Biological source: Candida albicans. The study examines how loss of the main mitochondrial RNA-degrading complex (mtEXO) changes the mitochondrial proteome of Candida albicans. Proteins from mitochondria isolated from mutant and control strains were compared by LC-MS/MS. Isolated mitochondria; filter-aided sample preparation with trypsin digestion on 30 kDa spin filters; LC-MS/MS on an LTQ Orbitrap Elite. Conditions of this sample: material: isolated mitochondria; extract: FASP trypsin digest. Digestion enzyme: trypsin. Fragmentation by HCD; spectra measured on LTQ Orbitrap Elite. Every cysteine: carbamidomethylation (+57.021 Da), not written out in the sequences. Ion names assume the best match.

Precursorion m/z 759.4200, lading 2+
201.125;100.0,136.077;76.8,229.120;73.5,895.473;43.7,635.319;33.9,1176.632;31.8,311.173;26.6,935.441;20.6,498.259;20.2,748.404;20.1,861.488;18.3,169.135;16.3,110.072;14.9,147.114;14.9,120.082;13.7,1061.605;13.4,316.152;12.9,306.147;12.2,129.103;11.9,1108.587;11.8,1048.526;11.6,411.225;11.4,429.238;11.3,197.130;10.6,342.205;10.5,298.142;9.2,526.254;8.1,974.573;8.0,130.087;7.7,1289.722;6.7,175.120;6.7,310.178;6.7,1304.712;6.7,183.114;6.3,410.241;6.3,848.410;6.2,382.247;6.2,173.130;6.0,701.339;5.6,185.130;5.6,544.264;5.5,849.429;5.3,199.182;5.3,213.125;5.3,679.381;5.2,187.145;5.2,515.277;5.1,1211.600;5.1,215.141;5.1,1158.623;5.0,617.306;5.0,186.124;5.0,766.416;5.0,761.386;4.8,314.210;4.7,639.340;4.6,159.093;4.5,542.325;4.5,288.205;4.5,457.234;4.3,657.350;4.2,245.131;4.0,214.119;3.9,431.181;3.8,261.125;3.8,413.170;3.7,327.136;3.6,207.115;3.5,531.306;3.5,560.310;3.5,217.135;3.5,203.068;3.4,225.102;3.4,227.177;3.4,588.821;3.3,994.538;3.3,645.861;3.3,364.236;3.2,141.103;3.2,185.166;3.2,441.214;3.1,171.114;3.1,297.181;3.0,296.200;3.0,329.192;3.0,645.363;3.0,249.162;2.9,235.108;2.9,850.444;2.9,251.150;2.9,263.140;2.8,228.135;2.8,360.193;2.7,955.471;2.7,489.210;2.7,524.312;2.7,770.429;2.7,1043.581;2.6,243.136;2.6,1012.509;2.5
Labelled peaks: 147.114 [y1] | 310.178 [y2] | 411.225 [y3] | 498.259 [y4] | 635.319 [y5] | 748.404 [y6] | 861.488 [y7] | 974.573 [y8] | 1061.605 [y9] | 531.306 [y9++] | 1176.632 [y10] | 588.821 [y10++] | 1289.722 [y11] | 645.363 [y11++] | 229.120 [b2] | 342.205 [b3] | 457.234 [b4] | 544.264 [b5] | 657.350 [b6] | 770.429 [b7] | 129.103 [y1-H2O] | 130.087 [y1-NH3] | 617.306 [y5-H2O] | 1158.623 [y10-H2O] | 526.254 [b5-H2O] | 639.340 [b6-H2O] | 201.125 [a2] | 314.210 [a3] | 429.238 [a4] | 199.182 [int(LI-CO)] | 203.068 [int(DS)] | 225.102 [int(HS)] | 227.177 [int(LI)] | 251.150 [int(IH)] | 298.142 [int(IDS-H2O)] | 316.152 [int(IDS)] | 364.236 [int(LIH)] | 489.210 [int(HSTY)] | 110.072 [immonium H] | 136.077 [immonium Y] | 645.861 [y11++ isotope]
Proposed sequence: DLIDSLLIHSTYK
Conf.: 0.99
PTMs: none | Share of listed intensity explained: 61% | Bonds covered: 11 of 12 | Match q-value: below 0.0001 | Organism: Candida albicans | Order not fixed by the main ion series: D1-L2
Apparently also in the isolation window: AAYYISFGEWGPR (2+), giving 175.120 [y1] | 306.147 [b3] | 515.277 [y4] | 701.339 [y6] | 848.410 [y7] | 935.441 [y8] | 1048.526 [y9] | 1211.600 [y10]